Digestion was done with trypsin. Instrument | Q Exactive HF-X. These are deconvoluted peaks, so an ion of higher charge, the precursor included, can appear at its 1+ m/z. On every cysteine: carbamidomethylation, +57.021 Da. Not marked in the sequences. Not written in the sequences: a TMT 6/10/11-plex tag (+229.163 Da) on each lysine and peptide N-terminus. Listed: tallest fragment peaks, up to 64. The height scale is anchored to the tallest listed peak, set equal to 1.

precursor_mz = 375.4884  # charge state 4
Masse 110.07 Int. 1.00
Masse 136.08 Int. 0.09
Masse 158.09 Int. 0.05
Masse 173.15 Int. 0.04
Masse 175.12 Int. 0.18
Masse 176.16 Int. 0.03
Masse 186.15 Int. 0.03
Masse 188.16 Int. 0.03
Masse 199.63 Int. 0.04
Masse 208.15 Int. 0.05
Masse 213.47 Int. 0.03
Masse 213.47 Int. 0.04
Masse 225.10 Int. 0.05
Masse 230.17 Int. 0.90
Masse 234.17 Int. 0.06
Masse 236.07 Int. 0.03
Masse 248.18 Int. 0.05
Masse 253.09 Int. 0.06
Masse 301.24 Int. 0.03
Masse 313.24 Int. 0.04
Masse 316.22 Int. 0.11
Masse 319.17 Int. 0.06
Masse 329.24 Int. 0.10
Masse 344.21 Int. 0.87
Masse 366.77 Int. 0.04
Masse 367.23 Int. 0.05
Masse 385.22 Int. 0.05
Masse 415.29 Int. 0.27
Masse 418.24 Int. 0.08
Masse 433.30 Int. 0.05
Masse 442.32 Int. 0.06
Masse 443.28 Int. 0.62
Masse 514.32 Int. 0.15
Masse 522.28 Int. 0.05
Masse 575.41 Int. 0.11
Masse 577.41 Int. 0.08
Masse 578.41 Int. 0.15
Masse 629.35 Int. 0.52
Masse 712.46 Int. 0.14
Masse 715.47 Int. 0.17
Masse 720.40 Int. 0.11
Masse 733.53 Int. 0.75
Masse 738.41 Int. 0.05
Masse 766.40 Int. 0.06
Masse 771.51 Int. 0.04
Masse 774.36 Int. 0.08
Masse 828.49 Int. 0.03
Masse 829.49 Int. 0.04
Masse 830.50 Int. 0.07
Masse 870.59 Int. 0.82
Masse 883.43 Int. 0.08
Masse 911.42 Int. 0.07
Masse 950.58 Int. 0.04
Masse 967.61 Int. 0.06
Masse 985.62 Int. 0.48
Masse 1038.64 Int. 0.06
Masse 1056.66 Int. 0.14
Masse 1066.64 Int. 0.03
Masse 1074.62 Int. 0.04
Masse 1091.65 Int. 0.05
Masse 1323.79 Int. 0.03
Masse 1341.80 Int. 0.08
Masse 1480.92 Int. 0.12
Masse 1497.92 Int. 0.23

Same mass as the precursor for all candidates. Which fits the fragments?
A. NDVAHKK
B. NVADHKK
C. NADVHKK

B
b and y ions matched to peaks: 5 for A, 9 for B and 5 for C.

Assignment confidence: 99%
Peak labels: y_2 +KK at 733.53, y_3 +H at 870.59, y_4 +D at 985.62, y_5 +A at 1056.66, b_1 +N at 344.21, b_2 +V at 443.28, b_3 +A at 514.32, b_4 +D at 629.35, b_5 +H at 766.40, y_4-H2O at 967.61, y_5-H2O at 1038.64, a_1 at 316.22, a_2 at 415.29, a_5 at 738.41, int(DH-CO) at 225.10, int(DH) at 253.09, H immonium at 110.07, intact tag at 230.17